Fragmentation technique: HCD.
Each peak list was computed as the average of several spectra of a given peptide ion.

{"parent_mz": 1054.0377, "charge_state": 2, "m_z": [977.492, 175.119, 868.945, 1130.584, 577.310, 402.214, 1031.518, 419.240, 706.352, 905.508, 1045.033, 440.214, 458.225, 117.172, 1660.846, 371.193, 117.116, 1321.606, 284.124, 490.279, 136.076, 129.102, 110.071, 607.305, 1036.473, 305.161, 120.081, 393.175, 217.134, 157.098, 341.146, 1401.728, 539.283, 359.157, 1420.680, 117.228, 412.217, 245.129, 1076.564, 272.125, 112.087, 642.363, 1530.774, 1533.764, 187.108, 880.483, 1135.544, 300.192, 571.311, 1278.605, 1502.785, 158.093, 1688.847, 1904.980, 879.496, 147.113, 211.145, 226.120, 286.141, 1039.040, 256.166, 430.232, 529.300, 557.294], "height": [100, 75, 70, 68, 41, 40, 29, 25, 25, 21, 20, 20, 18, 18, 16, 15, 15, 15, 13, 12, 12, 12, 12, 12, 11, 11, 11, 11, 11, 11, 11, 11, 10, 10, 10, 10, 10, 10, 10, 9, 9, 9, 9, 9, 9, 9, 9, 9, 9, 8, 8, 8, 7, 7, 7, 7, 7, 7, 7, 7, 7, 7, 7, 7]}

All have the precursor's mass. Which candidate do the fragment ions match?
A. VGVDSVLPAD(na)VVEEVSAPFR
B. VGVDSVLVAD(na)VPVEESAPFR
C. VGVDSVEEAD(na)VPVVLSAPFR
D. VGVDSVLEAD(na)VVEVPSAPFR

Best fit: B
b and y ions matched: 12 for A, 18 for B, 12 for C and 12 for D.

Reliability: 99%
Peak labels:
175.119  y1
419.240  y3
490.279  y4
577.310  y5
706.352  y6
1031.518  y9
1130.584  y10
868.945  y16^2
157.098  b2
256.166  b3
371.193  b4
458.225  b5
557.294  b6
977.492  b10
1076.564  b11
1401.728  b14
1530.774  b15
1688.847  b17
158.093  y1-NH3
305.161  y2-NH3
402.214  y3-NH3
1321.606  y12-NH3
1420.680  y13-NH3
1533.764  y14-NH3
440.214  b5-H2O
539.283  b6-H2O
129.102  a2
430.232  a5
529.300  a6
1502.785  a15
1660.846  a17
1045.033  prec-H2O^2
187.108  internal-SV
217.134  internal-PF-CO
245.129  internal-PF
272.125  internal-GVD
300.192  internal-SVL
359.157  internal-GVDS
112.087  imm(R-NH3)
120.081  imm(F)